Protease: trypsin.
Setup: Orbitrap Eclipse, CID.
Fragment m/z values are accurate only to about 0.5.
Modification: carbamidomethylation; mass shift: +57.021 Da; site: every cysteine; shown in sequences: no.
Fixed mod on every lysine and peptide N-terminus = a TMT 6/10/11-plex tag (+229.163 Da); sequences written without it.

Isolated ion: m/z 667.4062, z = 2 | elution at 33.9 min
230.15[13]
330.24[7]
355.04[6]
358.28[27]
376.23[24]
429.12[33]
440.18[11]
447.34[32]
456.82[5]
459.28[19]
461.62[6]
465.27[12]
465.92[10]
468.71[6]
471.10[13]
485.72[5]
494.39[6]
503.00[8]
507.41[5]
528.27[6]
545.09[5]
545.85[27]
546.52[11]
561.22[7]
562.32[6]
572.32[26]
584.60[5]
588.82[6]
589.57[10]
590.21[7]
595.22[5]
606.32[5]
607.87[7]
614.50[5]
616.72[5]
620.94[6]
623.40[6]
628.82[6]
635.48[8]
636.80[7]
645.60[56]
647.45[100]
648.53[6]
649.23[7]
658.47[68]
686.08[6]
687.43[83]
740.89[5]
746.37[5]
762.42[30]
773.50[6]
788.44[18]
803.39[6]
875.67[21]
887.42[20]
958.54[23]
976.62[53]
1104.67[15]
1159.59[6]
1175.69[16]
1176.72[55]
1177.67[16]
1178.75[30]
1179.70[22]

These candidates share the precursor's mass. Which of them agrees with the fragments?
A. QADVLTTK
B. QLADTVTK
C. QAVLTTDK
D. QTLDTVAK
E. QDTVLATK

(D)
Matched b and y ion counts: 5 for A, 5 for B, 6 for C, 14 for D and 4 for E.

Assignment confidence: near certain
Peaks accounted for: y(1) +K 376.23, y(2) +A 447.34, y(3) +V 546.52, y(4) +T 647.45, y(5) +D 762.42, y(6) +L 875.67, y(7) +T 976.62, b(1) +Q 358.28, b(2) +T 459.28, b(3) +L 572.32, b(4) +D 687.43, b(5) +T 788.44, b(6) +V 887.42, b(7) +A 958.54, a(1) 330.24, prec-H2O²⁺ 658.47, y(4) 13C 648.53